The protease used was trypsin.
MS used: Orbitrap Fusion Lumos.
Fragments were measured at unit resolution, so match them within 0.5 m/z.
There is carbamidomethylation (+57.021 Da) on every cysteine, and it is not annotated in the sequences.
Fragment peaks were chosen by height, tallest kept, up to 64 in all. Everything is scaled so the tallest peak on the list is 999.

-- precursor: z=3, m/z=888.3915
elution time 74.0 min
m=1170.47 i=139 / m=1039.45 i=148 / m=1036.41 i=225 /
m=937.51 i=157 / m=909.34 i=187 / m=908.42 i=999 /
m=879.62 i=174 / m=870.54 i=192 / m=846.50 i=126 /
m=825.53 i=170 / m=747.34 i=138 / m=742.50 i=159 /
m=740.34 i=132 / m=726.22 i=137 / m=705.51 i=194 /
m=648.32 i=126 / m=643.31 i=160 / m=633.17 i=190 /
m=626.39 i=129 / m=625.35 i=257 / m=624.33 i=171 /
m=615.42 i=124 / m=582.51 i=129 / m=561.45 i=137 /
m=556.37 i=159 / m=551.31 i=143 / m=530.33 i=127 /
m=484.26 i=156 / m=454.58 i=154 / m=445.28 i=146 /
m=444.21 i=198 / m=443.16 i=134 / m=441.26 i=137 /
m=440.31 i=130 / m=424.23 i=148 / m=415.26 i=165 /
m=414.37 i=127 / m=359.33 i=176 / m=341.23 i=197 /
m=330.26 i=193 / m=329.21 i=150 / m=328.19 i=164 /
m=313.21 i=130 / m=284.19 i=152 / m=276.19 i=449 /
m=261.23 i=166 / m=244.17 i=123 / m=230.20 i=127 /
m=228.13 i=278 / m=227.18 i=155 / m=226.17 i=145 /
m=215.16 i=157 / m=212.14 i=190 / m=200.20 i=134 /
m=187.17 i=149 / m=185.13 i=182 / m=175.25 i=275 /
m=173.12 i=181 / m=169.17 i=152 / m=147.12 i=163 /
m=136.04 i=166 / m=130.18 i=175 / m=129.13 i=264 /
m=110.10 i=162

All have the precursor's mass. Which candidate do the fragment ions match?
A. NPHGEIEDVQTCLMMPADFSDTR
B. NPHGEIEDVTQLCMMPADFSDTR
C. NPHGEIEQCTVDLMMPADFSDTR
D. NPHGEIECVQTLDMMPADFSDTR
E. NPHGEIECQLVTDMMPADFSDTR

D. Matching b and y ions: 12 for A, 12 for B, 14 for C, 17 for D and 14 for E.

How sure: 99%
Peak annotations: 276.19: y2, 625.35: y5, 313.21: y5 2+, 740.34: y6, 908.42: y8, 1039.45: y9, 1170.47: y10, 643.31: y11 2+, 212.14: b2, 648.32: b6, 937.51: b8, 1036.41: b9, 747.34: b13 2+, 624.33: b11-H2O 2+, 175.25: b3 2+ or y1, 110.10: imm H, 626.39: y5 13C, 909.34: y8 13C